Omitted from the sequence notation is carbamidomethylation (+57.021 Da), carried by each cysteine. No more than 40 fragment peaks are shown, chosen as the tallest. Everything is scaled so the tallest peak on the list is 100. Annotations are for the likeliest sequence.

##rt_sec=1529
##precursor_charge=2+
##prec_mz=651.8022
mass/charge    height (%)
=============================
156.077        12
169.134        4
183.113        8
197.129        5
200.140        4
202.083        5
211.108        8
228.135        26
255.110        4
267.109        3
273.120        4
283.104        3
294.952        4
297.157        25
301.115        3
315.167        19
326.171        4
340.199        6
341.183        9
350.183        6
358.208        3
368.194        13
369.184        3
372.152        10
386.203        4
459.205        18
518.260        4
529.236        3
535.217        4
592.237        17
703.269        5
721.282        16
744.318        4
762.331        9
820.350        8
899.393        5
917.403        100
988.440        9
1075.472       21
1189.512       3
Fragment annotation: {"156.077": "y1", "169.134": "int(PV-CO)", "197.129": "int(PV)", "200.140": "a2", "202.083": "int(NS)", "211.108": "b2-NH3", "228.135": "b2", "255.110": "int(NSA-H2O)", "267.109": "y2-H2O", "273.120": "int(NSA)", "297.157": "b3-H2O", "315.167": "b3", "326.171": "int(PVE)", "358.208": "a4", "368.194": "b4-H2O", "372.152": "y3", "386.203": "b4", "459.205": "y8^2", "529.236": "y10-H2O^2", "535.217": "y4", "592.237": "y5", "703.269": "y6-H2O", "721.282": "y6", "820.350": "y7", "899.393": "y8-H2O", "917.403": "y8", "988.440": "y9", "1075.472": "y10", "1189.512": "y11"}
Leading candidate: LNSAPVEGYSEH, firm
PTMs: none
Formula: C56H83N15O21
Theoretical neutral mass: 1301.5888 Da
Matched intensity: 86%
Backbone bonds with an ion: 10 of 11
Protein match: Lactosylceramide alpha-2,3-sialyltransferase (ST3GAL5, Q9UNP4)
Position in protein: 222-233
Taxon: Homo sapiens

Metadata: Taxonomy: Homo sapiens. Which fragmentation method? HCD.